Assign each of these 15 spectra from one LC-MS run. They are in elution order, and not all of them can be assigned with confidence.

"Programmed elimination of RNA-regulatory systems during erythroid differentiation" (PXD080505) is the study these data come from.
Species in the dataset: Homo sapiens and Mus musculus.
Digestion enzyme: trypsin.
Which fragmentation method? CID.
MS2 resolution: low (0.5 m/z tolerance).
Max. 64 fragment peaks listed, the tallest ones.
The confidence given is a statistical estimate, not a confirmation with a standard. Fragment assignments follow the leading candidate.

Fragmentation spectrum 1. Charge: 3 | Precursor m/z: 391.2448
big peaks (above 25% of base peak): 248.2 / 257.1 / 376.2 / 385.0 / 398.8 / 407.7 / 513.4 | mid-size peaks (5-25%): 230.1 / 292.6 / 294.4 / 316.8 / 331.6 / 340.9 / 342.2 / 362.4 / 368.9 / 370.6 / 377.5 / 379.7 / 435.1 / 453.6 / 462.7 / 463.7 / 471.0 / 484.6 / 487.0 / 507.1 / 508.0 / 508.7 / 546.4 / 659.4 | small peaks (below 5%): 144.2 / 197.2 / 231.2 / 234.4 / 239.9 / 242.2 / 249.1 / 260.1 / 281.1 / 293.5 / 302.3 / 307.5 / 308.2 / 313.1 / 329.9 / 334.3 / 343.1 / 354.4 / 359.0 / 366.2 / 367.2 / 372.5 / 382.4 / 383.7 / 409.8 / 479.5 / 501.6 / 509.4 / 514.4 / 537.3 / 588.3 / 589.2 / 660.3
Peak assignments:
- 376.2: y1 +K[TMT6plex]
- 513.4: y2 +H
- 257.1: y2(2+)
- 588.3: b4
- 659.4: b5 +A
- 398.8: b6(2+) +H
- 514.4: y2 iso1
- 660.3: b5 iso1
Interpretation: [TMT6plex]-GISTAHK[TMT6plex]
ID confidence: very weak, 35%

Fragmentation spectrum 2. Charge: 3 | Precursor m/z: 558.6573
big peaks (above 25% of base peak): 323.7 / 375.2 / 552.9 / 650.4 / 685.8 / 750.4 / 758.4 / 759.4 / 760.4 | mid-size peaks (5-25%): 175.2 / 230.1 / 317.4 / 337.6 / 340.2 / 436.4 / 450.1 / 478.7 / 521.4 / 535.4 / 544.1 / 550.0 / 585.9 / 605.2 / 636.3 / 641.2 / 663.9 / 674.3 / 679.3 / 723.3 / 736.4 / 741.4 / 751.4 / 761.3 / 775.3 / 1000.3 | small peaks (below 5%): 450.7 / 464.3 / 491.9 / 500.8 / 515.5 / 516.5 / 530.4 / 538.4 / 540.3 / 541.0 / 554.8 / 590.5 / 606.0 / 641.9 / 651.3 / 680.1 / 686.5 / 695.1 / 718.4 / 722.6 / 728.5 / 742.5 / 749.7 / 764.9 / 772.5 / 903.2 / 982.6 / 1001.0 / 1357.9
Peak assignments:
- 175.2: y1 +R
- 375.2: y3 +AE
- 605.2: y5 +TE
- 718.4: y6 +L
- 775.3: y7 +G
- 903.2: y8 +Q
- 1000.3: y9 +P
- 500.8: y9(2+)
- 679.3: y10(2+) +K[TMT6plex]
- 674.3: b2 +[TMT6plex]-SK[TMT6plex]
- 337.6: b2(2+)
- 478.7: b5(2+) +PQG
- 535.4: b6(2+) +L
- 585.9: b7(2+) +T
- 650.4: b8(2+) +E
- 685.8: b9(2+) +A
- 750.4: b10(2+) +E
- 552.9: prec-H2O(3+)
- 606.0: y5 iso1
Interpretation: [TMT6plex]-SK[TMT6plex]PQGLTEAER
ID confidence: very strong, 99%

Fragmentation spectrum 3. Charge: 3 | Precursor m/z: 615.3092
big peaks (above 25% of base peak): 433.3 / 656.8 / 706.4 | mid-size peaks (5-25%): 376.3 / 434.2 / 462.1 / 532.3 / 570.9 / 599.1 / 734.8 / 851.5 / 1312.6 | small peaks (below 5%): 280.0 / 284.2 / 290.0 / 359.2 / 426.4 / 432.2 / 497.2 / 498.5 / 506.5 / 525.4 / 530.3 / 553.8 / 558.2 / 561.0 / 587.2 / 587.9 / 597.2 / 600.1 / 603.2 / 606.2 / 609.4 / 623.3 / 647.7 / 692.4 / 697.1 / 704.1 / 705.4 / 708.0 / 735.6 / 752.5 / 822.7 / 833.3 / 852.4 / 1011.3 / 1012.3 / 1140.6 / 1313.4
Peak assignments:
- 376.3: y1 +K[TMT6plex]
- 433.3: y2 +G
- 532.3: y3 +V
- 752.5: b4
- 851.5: b5 +V
- 506.5: b6(2+) +C[Carbamidomethyl]
- 1140.6: b7 +E
- 570.9: b7(2+)
- 1312.6: b9 +GD
- 656.8: b9(2+)
- 706.4: b10(2+) +V
- 734.8: b11(2+) +G
- 609.4: prec-H2O(3+)
- 434.2: y2 iso1
- 852.4: b5 iso1
Interpretation: [TMT6plex]-TYEEVC[Carbamidomethyl]EGDVGK[TMT6plex]
ID confidence: very strong, 99%

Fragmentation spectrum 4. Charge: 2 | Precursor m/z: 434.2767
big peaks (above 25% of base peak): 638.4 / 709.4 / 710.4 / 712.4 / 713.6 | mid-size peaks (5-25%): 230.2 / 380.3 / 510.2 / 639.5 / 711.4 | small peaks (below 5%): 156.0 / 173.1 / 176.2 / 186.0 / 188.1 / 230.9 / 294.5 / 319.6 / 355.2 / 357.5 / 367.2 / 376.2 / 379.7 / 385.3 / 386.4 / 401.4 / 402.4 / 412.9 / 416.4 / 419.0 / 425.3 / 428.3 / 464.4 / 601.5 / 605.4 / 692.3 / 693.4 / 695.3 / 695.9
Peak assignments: -
Interpretation: none found

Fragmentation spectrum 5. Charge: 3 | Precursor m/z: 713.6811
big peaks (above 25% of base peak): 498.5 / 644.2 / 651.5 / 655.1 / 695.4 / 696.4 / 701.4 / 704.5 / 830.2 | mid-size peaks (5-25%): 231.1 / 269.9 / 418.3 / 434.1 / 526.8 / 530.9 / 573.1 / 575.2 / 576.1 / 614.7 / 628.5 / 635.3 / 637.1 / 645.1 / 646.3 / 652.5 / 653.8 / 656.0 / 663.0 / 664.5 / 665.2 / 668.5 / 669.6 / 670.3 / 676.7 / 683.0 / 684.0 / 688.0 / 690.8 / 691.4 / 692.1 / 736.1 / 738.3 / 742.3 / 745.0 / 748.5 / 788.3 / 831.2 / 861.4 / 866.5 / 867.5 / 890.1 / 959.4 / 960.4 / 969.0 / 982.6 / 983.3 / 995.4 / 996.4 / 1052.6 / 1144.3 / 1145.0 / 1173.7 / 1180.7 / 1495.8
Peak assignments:
- 418.3: y3 +GWR
- 644.2: y5 +PE
- 830.2: y7 +EG
- 959.4: y8 +E
- 1144.3: y10 +GQ
- 573.1: y10(2+)
- 637.1: y11(2+) +E
- 745.0: y13(2+) +SQ
- 651.5: b5
- 738.3: b6 +S
- 866.5: b7 +Q
- 995.4: b8 +E
- 1052.6: b9 +G
- 526.8: b9(2+)
- 1180.7: b10 +Q
- 655.1: b11(2+) +E
- 1495.8: b13 +EG
- 748.5: b13(2+)
- 861.4: b15(2+) +PE
- 890.1: b16(2+) +G
- 983.3: b17(2+) +W
- 646.3: b11-H2O(2+)
- 701.4: y6 or y12(2+)
- 645.1: y5 iso1
- 652.5: b5 iso1
- 831.2: y7 iso1
- 867.5: b7 iso1
- 960.4: y8 iso1
- 996.4: b8 iso1
Interpretation: [TMT6plex]-GPGPISQEGQEEGPEGWR
ID confidence: very strong, 99%

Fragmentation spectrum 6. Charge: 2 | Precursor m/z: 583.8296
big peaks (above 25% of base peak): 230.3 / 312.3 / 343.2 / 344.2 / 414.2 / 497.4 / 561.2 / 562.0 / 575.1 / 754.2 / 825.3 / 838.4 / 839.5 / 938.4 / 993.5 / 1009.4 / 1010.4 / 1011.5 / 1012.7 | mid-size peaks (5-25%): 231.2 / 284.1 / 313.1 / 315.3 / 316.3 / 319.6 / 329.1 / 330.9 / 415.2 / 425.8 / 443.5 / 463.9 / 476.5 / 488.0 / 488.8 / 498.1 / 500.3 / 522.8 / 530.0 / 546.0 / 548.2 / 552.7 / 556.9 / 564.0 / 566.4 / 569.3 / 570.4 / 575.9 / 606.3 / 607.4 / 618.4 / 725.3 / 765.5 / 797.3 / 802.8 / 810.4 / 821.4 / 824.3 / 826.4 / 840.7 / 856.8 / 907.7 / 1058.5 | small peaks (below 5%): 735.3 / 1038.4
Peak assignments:
- 329.1: y3 +PGR
- 606.3: y5 +YN
- 824.3: y7 +AF
- 343.2: b1 +[TMT6plex]-L
- 414.2: b2 +A
- 561.2: b3 +F
- 838.4: b5 +YN
- 735.3: y6-H2O
- 821.4: b5-NH3
- 810.4: a5
- 575.1: prec-H2O(2+)
- 415.2: b2 iso1
Interpretation: [TMT6plex]-LAFYNPGR
ID confidence: strong, 95%

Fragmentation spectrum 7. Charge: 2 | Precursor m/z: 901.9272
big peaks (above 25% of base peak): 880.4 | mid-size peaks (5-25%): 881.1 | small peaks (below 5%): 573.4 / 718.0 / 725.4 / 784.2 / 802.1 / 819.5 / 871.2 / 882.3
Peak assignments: -
Interpretation: not identified

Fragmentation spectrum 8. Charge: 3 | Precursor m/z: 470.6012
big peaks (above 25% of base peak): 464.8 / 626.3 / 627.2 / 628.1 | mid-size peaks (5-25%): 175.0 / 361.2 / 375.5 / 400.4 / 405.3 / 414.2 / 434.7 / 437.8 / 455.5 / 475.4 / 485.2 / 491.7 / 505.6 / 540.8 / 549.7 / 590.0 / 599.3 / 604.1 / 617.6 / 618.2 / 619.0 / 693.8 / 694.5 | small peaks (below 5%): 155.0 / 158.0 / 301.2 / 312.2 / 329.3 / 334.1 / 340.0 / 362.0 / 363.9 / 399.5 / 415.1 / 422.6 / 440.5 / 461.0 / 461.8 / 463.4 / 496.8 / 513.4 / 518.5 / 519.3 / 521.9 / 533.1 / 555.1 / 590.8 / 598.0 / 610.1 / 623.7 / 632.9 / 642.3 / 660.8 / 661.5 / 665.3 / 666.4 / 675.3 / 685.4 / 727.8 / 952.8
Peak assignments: -
Interpretation: unknown

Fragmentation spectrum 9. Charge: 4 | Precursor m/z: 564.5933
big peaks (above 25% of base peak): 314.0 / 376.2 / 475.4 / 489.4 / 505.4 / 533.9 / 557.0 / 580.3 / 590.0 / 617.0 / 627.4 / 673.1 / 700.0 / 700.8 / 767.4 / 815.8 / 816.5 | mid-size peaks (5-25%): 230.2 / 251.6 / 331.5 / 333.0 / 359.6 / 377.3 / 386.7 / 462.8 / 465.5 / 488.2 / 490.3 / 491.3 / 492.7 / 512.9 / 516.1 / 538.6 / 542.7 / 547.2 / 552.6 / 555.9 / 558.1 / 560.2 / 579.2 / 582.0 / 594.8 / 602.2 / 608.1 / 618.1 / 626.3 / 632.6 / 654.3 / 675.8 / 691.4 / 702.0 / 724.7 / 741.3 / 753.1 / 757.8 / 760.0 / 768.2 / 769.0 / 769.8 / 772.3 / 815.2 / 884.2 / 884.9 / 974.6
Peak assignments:
- 376.2: y1 +K[TMT6plex]
- 489.4: y2 +I
- 626.3: y3 +H
- 314.0: y3(2+)
- 741.3: y4 +D
- 512.9: y7(2+) +IGI
- 769.8: y10(2+) +GK[TMT6plex]V
- 632.6: y14(3+)
- 673.1: b9(2+)
- 815.8: b12(2+) +GID
- 884.2: b13(2+) +H
- 590.0: b13(3+)
- 627.4: b14(3+) +I
- 333.0: a1
- 560.2: prec-H2O(4+)
- 377.3: y1 iso1
- 490.3: y2 iso1
Interpretation: [TMT6plex]-MVGNSGK[TMT6plex]VIGIDHIK[TMT6plex]
ID confidence: strong, 90%

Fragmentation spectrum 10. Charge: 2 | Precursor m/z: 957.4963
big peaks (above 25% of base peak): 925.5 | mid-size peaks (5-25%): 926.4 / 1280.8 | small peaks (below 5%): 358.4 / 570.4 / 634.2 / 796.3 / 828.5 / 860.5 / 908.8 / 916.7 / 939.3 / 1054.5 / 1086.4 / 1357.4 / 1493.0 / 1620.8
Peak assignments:
- 828.5: y7
- 1054.5: y9 +PE
- 1280.8: y11 +PE
- 634.2: b4
- 860.5: b6 +PE
- 1086.4: b8 +PE
Interpretation: [TMT6plex]-GAM[Oxidation]EPEPEVLLQEAR
ID confidence: strong, 90%

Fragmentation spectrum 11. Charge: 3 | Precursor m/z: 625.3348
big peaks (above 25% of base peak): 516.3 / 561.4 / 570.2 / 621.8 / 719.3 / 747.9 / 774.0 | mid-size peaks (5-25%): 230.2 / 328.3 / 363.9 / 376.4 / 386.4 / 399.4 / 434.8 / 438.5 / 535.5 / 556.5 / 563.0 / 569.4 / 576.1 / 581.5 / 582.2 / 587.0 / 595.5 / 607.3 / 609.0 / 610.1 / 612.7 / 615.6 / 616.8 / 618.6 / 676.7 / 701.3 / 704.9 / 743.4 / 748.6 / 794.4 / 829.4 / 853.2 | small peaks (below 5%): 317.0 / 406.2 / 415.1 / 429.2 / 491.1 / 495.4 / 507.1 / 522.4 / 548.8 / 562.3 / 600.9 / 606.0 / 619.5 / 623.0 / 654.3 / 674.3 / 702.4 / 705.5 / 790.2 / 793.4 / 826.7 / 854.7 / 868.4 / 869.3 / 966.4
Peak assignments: -
Interpretation: no reliable match

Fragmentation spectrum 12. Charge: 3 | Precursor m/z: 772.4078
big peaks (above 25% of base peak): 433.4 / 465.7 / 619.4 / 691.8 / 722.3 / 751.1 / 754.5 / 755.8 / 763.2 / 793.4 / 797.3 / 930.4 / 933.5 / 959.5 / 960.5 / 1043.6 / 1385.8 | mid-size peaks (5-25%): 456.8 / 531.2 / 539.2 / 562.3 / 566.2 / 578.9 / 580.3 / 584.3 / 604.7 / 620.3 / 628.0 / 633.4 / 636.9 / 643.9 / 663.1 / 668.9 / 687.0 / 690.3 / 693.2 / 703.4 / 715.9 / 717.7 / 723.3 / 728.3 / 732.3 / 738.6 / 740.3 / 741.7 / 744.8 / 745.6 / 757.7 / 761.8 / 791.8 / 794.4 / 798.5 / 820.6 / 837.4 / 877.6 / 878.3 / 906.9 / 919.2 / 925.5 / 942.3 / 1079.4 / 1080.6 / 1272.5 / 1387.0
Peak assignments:
- 433.4: y2 +GK[TMT6plex]
- 562.3: y3 +E
- 722.3: y4 +C[Carbamidomethyl]
- 793.4: y5 +A
- 930.4: y6 +H
- 465.7: y6(2+)
- 1043.6: y7 +I
- 578.9: y8(2+) +L
- 691.8: y10(2+) +PE
- 531.2: b3 +[TMT6plex]-TSI
- 933.5: b6 +EC[Carbamidomethyl]L
- 580.3: b8(2+) +PE
- 1272.5: b9 +L
- 636.9: b9(2+)
- 1385.8: b10 +I
- 693.2: b10(2+)
- 761.8: b11(2+) +H
- 797.3: b12(2+) +A
- 877.6: b13(2+) +C[Carbamidomethyl]
- 942.3: b14(2+) +E
- 723.3: y4 iso1
- 794.4: y5 iso1
- 1387.0: b10 iso1
Interpretation: [TMT6plex]-TSIEC[Carbamidomethyl]LPELIHAC[Carbamidomethyl]EGK[TMT6plex]
ID confidence: very strong, 99%

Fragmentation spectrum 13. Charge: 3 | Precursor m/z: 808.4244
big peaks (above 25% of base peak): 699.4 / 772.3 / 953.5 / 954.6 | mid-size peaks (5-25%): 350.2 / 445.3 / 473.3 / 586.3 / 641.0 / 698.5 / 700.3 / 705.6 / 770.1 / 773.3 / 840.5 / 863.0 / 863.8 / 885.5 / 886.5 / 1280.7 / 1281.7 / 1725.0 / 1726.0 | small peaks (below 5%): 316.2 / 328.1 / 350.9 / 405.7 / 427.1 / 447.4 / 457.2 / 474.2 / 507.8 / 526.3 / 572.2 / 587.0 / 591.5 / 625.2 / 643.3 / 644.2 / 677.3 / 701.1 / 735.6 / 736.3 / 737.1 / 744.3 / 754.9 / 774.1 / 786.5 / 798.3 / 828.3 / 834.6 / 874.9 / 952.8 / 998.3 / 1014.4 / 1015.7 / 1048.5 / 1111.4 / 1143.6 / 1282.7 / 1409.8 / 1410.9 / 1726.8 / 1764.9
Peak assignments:
- 473.3: y2 +PK[TMT6plex]
- 699.4: y4 +PE
- 350.2: y4(2+)
- 885.5: y6 +GE
- 1143.6: y8 +EE
- 677.3: b4
- 840.5: b5 +Y
- 953.5: b6 +L
- 591.5: b8(2+) +PM
- 1280.7: b9 +V
- 641.0: b9(2+)
- 1409.8: b10 +E
- 705.6: b10(2+)
- 770.1: b11(2+) +E
- 863.0: b13(2+) +GE
- 474.2: y2 iso1
- 700.3: y4 iso1
- 886.5: y6 iso1
- 954.6: b6 iso1
- 1281.7: b9 iso1
Interpretation: [TMT6plex]-GLNYYLPMVEEGEPEPK[TMT6plex]
ID confidence: very strong, 99%

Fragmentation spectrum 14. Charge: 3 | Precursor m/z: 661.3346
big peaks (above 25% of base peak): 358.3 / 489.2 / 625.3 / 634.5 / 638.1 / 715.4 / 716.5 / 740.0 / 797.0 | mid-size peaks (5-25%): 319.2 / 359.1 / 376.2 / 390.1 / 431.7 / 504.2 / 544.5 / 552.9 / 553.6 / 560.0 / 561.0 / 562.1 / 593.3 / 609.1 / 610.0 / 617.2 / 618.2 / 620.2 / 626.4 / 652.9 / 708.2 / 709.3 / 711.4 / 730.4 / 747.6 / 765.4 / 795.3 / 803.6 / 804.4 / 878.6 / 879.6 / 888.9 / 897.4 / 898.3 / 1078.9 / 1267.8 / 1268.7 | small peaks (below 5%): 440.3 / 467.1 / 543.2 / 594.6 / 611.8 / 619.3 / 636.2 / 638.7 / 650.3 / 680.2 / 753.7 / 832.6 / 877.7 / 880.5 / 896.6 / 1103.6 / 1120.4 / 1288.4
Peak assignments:
- 376.2: y1 +K[TMT6plex]
- 489.2: y2 +L
- 618.2: y3 +E
- 715.4: y4 +P
- 552.9: y7(2+) +QNF
- 638.1: y9(2+) +GL
- 711.4: y10(2+) +F
- 740.0: y11(2+) +G
- 797.0: y12(2+) +N
- 832.6: y13(2+) +A
- 897.4: y14(2+) +E
- 319.2: b2 +[Acetyl]-M[Oxidation]E
- 390.1: b3 +A
- 504.2: b4 +N
- 708.2: b6 +GF
- 765.4: b7 +G
- 1120.4: b10 +LQN
- 561.0: b10(2+)
- 634.5: b11(2+) +F
- 747.6: b13(2+) +PE
- 543.2: b5-H2O
- 625.3: b11-H2O(2+)
- 358.3: y4(2+) or y1-H2O
- 709.3: b6 iso1
- 716.5: y4 iso1
Interpretation: [Acetyl]-M[Oxidation]EANGFGLQNFPELK[TMT6plex]
ID confidence: very strong, 99%

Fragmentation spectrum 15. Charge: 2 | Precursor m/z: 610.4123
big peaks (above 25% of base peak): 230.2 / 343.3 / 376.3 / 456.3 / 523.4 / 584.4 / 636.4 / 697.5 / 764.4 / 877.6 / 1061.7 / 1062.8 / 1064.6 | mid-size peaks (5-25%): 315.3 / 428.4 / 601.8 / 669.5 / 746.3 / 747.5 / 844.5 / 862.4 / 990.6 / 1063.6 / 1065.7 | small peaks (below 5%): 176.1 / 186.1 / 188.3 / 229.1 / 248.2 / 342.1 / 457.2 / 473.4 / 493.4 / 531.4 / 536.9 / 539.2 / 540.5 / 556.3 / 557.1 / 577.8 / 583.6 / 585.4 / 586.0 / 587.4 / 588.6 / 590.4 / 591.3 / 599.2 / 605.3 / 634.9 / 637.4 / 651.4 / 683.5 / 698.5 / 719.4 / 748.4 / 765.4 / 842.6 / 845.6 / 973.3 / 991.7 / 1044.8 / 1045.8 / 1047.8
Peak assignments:
- 376.3: y1 +K[TMT6plex]
- 683.5: y4 +PIP
- 342.1: y4(2+)
- 877.6: y6 +PP
- 343.3: b1 +[TMT6plex]-I
- 747.5: b5
- 844.5: b6 +P
- 456.3: y2-NH3
- 315.3: a1
- 457.2: y2-NH3 iso1
- 748.4: b5 iso1
- 845.6: b6 iso1
Interpretation: [TMT6plex]-IPPPIPK[TMT6plex]
ID confidence: very weak, 25%
Other contenders: [TMT6plex]-LPPPLPK[TMT6plex] (very weak, 25%); [TMT6plex]-IPPPLPK[TMT6plex] (very weak, 25%)
The I/L forms fit the peaks equally well.